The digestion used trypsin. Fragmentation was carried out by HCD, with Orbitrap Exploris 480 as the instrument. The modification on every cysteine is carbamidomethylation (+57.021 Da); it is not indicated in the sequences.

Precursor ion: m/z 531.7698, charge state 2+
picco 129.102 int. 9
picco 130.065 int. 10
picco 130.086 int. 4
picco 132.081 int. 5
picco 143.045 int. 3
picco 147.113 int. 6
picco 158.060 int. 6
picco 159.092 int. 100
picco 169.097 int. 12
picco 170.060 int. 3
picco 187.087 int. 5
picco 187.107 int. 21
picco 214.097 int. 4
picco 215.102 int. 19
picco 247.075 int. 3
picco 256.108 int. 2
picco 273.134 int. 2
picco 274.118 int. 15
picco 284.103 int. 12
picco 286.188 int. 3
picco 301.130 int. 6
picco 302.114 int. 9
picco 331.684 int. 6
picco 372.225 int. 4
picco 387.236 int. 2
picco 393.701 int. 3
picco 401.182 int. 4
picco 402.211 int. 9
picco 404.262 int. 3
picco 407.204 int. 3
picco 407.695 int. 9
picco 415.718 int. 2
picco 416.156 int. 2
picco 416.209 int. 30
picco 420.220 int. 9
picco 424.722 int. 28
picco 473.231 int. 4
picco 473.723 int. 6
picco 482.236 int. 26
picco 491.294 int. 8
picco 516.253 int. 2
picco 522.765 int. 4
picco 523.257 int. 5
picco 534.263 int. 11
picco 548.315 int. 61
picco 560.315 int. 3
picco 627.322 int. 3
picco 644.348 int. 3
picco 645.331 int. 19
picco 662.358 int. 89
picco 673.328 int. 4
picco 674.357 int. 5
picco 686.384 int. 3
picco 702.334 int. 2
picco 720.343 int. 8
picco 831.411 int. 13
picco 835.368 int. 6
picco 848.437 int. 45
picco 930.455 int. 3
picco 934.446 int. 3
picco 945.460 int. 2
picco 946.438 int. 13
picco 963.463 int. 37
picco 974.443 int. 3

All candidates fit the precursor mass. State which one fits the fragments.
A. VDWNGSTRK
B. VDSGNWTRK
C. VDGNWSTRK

A, i.e. VDWNGSTRK.

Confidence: 0.99
Ion assignments:
mz,ion
129.102,y1-H2O
130.086,y1-NH3
147.113,y1
159.092,imm(W)
187.107,a2
215.102,b2
273.134,int. WN-CO
274.118,int. DW-CO
286.188,y2-NH3
301.130,int. WN
302.114,int. DW
331.684,y6++
387.236,y3-NH3
401.182,b3
402.211,int. GSTR
404.262,y3
415.718,y7-H2O++
416.156,int. DWN
416.209,y7-NH3++
424.722,y7++
473.231,y8-H2O++
473.723,y8-NH3++
482.236,y8++
491.294,y4
522.765,p-H2O++
523.257,p-NH3++
548.315,y5
644.348,y6-H2O
645.331,y6-NH3
662.358,y6
831.411,y7-NH3
848.437,y7
945.460,y8-H2O
946.438,y8-NH3
963.463,y8